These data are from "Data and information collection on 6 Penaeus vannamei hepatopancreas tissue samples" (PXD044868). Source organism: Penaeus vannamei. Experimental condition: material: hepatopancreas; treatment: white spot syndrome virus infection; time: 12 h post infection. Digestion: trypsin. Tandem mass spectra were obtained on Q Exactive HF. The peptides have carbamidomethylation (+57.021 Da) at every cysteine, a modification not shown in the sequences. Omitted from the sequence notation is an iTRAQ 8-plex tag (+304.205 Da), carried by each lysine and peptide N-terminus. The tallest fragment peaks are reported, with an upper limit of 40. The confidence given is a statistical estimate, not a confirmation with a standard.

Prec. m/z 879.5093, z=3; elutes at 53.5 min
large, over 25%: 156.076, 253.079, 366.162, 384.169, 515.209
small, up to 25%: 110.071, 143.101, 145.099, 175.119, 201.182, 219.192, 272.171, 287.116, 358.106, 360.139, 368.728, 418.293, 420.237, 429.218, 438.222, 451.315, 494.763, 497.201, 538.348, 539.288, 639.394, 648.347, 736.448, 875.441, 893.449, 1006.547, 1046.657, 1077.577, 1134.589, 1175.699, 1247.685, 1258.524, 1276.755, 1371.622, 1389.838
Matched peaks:
175.12  y1 +R
272.17  y2 +P
1046.66  y7
1175.70  y8 +E
1276.76  y9 +T
1389.84  y10 +L
420.24  b1 +D
648.35  b3 +LD
893.45  b6 +GTS
1006.55  b7 +L
1077.58  b8 +A
1134.59  b9 +G
1247.69  b10 +L
875.44  b6-H2O
ID: DLDGTSLAGLLTEGTALKPR
Conf.: 99%
Modifications: only the fixed ones
Molecular formula: C101[13C]14H198N30[15N]2O37
Explained intensity: 22%
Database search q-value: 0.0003
Measured neutral mass: 2635.506 Da